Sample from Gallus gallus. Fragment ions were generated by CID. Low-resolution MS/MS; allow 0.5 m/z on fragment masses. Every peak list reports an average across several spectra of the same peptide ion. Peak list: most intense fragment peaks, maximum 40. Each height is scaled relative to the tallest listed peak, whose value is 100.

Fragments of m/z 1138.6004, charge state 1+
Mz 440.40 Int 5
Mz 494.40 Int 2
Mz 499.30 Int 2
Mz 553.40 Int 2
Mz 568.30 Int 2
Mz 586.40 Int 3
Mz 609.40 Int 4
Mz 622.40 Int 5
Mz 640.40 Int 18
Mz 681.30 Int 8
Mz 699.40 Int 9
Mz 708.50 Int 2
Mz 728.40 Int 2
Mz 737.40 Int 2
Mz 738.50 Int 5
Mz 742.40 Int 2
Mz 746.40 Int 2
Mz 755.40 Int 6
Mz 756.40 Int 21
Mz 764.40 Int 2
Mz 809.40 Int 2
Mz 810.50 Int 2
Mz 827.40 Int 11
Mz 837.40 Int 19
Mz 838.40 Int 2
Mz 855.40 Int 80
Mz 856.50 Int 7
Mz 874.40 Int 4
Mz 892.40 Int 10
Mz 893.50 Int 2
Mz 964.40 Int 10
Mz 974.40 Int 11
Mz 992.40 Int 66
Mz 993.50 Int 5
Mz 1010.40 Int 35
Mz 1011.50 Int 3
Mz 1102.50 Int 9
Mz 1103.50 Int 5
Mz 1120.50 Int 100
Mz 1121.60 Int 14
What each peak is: 553.40 = y_5, 640.40 = y_6, 755.40 = y_7, 892.40 = y_8, 699.40 = b_6, 756.40 = b_7, 855.40 = b_8, 992.40 = b_9, 681.30 = b_6-18, 837.40 = b_8-18, 974.40 = b_9-18, 827.40 = a_8, 1120.50 = prec-18, 856.50 = b_8 isotope, 893.50 = y_8 isotope, 993.50 = b_9 isotope
Shortlist: {"FVHDSIGVHK": "99%"}
PTMs: none
Chemical formula: C52H79N15O14
Theoretical neutral mass: 1137.5931 Da
Bond coverage: 8 of 9
Taxon: Gallus gallus
Residues the ladder does not order: F1-V2